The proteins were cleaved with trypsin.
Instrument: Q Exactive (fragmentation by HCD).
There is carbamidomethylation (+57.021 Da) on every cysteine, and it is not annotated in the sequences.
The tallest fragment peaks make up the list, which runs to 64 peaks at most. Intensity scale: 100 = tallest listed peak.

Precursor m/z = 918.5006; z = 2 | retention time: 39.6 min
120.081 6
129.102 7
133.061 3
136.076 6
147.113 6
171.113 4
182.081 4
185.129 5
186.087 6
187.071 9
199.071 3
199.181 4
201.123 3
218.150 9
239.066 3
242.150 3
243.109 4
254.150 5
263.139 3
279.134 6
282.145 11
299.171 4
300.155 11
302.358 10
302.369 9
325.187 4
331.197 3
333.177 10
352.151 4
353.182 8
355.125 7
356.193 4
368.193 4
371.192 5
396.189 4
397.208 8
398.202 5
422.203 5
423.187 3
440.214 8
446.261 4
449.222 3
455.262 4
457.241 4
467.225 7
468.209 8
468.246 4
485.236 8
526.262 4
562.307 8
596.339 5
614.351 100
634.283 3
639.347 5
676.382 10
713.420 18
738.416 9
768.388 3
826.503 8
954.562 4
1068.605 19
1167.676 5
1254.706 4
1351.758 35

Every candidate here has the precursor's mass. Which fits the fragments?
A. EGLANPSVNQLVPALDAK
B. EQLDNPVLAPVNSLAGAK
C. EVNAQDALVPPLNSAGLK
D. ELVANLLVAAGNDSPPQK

Selected: A, EGLANPSVNQLVPALDAK. Per candidate, the matched b and y ions number 18 for A, 3 for B, 1 for C and 1 for D.

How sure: confident, 99%
Peak labels:
mz,ion
147.113,y1
218.150,y2
333.177,y3
446.261,y4
614.351,y6
713.420,y7
826.503,y8
954.562,y9
1068.605,y10
1167.676,y11
1254.706,y12
1351.758,y13
676.382,y13^2
187.071,b2
300.155,b3
371.192,b4
485.236,b5
768.388,b8
129.102,y1-H2O
201.123,y2-NH3
596.339,y6-H2O
282.145,b3-H2O
353.182,b4-H2O
467.225,b5-H2O
468.209,b5-NH3
457.241,a5
171.113,internal GL
185.129,internal LA
186.087,internal AN
242.150,internal QL
243.109,internal NQ
299.171,internal LAN
356.193,internal NQL
397.208,internal PALD
398.202,internal NPSV
455.262,internal VNQL
468.246,internal PALDA
526.262,internal PSVNQ
639.347,internal PSVNQL